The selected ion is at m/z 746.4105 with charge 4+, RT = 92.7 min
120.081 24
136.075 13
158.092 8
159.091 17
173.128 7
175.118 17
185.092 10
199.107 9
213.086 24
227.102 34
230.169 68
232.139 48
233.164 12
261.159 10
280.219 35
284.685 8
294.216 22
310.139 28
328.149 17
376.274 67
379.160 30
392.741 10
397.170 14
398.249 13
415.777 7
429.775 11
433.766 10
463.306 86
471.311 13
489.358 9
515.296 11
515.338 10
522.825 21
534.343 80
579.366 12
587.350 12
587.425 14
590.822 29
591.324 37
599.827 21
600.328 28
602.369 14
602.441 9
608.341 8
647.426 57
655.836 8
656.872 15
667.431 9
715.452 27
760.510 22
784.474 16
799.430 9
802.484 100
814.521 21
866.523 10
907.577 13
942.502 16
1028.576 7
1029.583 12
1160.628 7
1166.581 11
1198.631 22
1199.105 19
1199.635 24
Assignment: (+229.16)-K(+229.16)PSSVSLWSLEQPFSIELIEGR + a sodium ion in place of a proton (+21.982 Da) (site open), 40%
Fragment assignments:
120.081 24 immonium F
136.075 13 ?
158.092 8 y1-NH3
159.091 17 immonium W
173.128 7 ?
175.118 17 y1
185.092 10 ?
199.107 9 ?
213.086 24 ?
227.102 34 ?
230.169 68 whole tag
232.139 48 y2
233.164 12 ?
261.159 10 ?
280.219 35 ?
284.685 8 ?
294.216 22 b1^2+
310.139 28 ?
328.149 17 ?
376.274 67 ?
379.160 30 ?
392.741 10 ?
397.170 14 ?
398.249 13 ?
415.777 7 ?
429.775 11 b4^2+
433.766 10 ?
463.306 86 ?
471.311 13 ?
489.358 9 ?
515.296 11 ?
515.338 10 ?
522.825 21 b6^2+
534.343 80 ?
579.366 12 b7^2+
587.350 12 y5
587.425 14 b1
590.822 29 ?
591.324 37 ?
599.827 21 ?
600.328 28 ?
602.369 14 ?
602.441 9 ?
608.341 8 ?
647.426 57 ?
655.836 8 ?
656.872 15 ?
667.431 9 ?
715.452 27 ?
760.510 22 ?
784.474 16 ?
799.430 9 ?
802.484 100 ?
814.521 21 ?
866.523 10 ?
907.577 13 ?
942.502 16 ?
1028.576 7 ?
1029.583 12 ?
1160.628 7 y10
1166.581 11 ?
1198.631 22 ?
1199.105 19 ?
1199.635 24 ?

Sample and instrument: The sample comes from Mus musculus. Recorded for this sample: material: CD4+ T cell blasts; extract: streptavidin affinity purification; mixed: p110δ-AviTag vs control pull-down, unstimulated vs TCR-stimulated. The enzyme used for digestion was trypsin. Measured on Q Exactive Plus (HCD).